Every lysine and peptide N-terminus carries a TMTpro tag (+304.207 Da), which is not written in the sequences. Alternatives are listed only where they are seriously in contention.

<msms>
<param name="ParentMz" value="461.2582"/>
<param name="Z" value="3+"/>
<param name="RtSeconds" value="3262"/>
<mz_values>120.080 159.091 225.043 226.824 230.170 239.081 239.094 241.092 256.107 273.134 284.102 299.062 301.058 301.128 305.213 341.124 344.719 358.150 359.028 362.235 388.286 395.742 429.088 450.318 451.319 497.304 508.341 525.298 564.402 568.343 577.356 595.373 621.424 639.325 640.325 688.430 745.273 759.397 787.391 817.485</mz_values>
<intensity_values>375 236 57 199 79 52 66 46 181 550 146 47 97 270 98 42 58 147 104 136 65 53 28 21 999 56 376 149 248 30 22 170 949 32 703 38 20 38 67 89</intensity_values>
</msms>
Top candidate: GYDFSGK
Confidence in the match: 99%
Next best: none
PTMs: only the fixed ones
Matched intensity: 45%
Backbone bonds with an ion: 6 of 6
Taxon: Bdellovibrio bacteriovorus
Measured neutral mass: 1380.753 Da
Order not fixed by the main ion series: none
Peak annotations:
451.32,y(1)
640.33,b(3)
508.34,y(2)
120.08,immonium F
595.37,y(3)
525.30,b(2)
362.24,b(1)
305.21,tag ion
787.39,b(4)
497.30,a(2)
759.40,a(4)
577.36,y(3)-H2O

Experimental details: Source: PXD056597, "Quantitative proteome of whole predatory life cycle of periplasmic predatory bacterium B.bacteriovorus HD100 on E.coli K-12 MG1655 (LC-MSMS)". Organism(s): Bdellovibrio bacteriovorus HD100. Conditions of this sample: strain: HD100 and K-12 MG1655; material: cell pellet; genotype: wild type; medium: Ca/HEPES buffer. Digestion protease: trypsin. The instrument was Orbitrap Fusion Lumos.